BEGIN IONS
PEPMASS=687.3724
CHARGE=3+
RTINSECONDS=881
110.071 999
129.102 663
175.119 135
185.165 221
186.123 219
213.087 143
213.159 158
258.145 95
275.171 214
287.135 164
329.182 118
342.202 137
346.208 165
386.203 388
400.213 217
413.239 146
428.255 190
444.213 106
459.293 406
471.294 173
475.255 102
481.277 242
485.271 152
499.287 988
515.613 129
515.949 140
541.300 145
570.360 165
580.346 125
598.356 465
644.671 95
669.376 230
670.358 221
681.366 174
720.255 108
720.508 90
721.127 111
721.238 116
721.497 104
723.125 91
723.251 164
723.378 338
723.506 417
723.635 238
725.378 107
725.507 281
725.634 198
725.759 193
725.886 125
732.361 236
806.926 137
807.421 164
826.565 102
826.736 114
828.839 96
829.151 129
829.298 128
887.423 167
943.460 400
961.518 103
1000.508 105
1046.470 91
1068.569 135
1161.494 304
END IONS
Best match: AIDRSSQEIVETAKRTGAK
Confidence in the match: 0.60
Alternative assignments: another sequence or form - 0.40
Assignments:
129.10 y1-H2O
258.15 y3-NH3
275.17 y3
444.21 b8²⁺
481.28 y9²⁺
681.37 parent-H2O³⁺
887.42 b8
1000.51 b9
Likely co-fragmented peptide: VIDCPNPSSGQTR (2+, m/z 687.33): y1 175.12, b2 213.16, y7 732.36, y9 943.46, y10 1046.47, y11 1161.49

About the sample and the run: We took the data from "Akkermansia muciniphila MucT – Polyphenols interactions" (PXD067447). Derived from Akkermansia muciniphila ATCC BAA-835. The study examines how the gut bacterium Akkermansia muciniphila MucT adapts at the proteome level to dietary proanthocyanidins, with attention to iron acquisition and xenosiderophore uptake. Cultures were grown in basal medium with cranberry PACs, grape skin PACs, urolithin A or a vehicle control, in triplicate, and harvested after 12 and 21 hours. Experimental condition: strain: MucT (ATCC BAA-835); material: cells; medium: basal medium; treatment: vehicle control; time: 21 h. Protein cleavage by trypsin. Precursors were fragmented using HCD; instrument: Orbitrap Exploris 480.